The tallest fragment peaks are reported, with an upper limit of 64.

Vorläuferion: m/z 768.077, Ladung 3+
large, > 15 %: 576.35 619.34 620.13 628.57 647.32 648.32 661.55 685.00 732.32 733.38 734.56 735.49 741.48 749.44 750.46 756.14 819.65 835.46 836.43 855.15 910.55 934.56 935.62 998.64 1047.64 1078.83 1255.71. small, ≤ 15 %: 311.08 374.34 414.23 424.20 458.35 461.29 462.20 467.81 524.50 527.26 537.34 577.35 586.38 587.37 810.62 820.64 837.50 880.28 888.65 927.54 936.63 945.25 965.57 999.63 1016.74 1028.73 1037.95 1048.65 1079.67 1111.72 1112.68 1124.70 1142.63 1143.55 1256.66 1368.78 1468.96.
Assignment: NLGEIN(+0.98)TALNTLLVTSADSNLK
How sure: probable, 85%
Could also be: NLGEINTALN(+0.98)TLLVTSADSNLK (outside chance, 5%)
The doubt is over which residue is modified.
Modifications: deamidation on N6
Elemental formula: C98H168N26O37
Calculated monoisotopic mass: 2301.2064 Da
Matched intensity: 64%
Backbone bonds with an ion: 12 of 21
Protein: SWI/SNF chromatin-remodeling complex subunit SWI1 (SWI1, P09547)
Position in protein: 718-739
Fragment ions (top candidate):
- y3, 374.34
- b4, 414.23
- y4, 461.29
- y9^2, 467.81
- y10^2, 524.50
- b5, 527.26
- y5, 576.35
- y5 isotope, 577.35
- b12-H2O^2, 619.34
- b12^2, 628.57
- y6, 647.32
- y6 isotope, 648.32
- b13^2, 685.00
- b14^2 or y7, 734.56
- b16-H2O^2, 819.65
- y8, 835.46
- y8 isotope, 836.43
- b17-H2O^2, 855.15
- y17^2, 888.65
- b9-NH3, 910.55
- b9, 927.54
- y9, 934.56
- y9 isotope, 935.62
- y18^2, 945.25
- y10, 1047.64
- y10 isotope, 1048.65
- b21^2, 1078.83
- b11-H2O, 1124.70
- b11, 1142.63
- b11 isotope, 1143.55
- b12, 1255.71
- b12 isotope, 1256.66
- b13, 1368.78

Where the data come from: This one is from Saccharomyces cerevisiae. Sample details: material: Snf2-GFP affinity purification; extract: GFP nanobody pull-down, in-gel trypsin digest. The protease here was trypsin. Tandem mass spectra were obtained on Orbitrap Fusion. Fragments were measured at unit resolution, so match them within 0.5 m/z.